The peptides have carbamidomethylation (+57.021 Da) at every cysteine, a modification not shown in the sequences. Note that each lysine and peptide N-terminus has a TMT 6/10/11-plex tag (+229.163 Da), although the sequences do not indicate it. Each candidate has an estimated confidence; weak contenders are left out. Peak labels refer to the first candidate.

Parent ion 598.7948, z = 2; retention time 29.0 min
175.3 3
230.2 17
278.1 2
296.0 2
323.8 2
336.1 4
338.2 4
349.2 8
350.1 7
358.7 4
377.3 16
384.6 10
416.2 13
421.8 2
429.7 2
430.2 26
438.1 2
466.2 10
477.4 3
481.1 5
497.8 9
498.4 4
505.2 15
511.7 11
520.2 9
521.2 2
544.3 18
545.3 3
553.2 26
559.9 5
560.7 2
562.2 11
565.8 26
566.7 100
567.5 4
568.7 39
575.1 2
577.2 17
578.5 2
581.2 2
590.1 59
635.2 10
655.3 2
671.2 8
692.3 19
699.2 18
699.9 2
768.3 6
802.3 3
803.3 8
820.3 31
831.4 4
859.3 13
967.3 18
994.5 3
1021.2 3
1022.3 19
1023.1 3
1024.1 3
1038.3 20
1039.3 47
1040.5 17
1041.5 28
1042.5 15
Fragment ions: y1+ at 175.3; y2+ at 338.2; a1+ at 349.2; b1+ at 377.3; b5++ at 430.2; a2+ at 477.4; y3-NH3+ at 481.1; b2+ at 505.2; b6++ at 511.7; b3-H2O+ at 544.3; b3+ at 562.2; prec-H2O++ at 590.1; y4+ at 635.2; y5+ at 692.3; b4+ at 699.2; y6-H2O+ at 802.3; y6-NH3+ at 803.3; y6+ at 820.3; a5+ at 831.4; b5+ at 859.3; a6+ at 994.5; b6+ at 1022.3; b6+ isotope at 1023.1
ID: FQGHCYR (99%)
Molecular formula: C50[13C]4H78N15[15N]O13S; Calculated monoisotopic mass: 1195.5760 Da; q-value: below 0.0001; Order not shown by the fragments: none

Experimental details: Taxon: Mus musculus. Sample details: strain: C57BL/6J background; material: hippocampus; time: postnatal day 20; extract: total proteome (phospho-enrichment flow-through), high-pH reversed-phase fraction; tmt mix: 5 control and 5 Ndr1/2 double knockout hippocampi; fraction: high-pH fraction 4. Cleaved with trypsin. Mass spectrometer: Orbitrap Eclipse. Fragmentation method: CID. Low-resolution MS/MS; allow 0.5 m/z on fragment masses.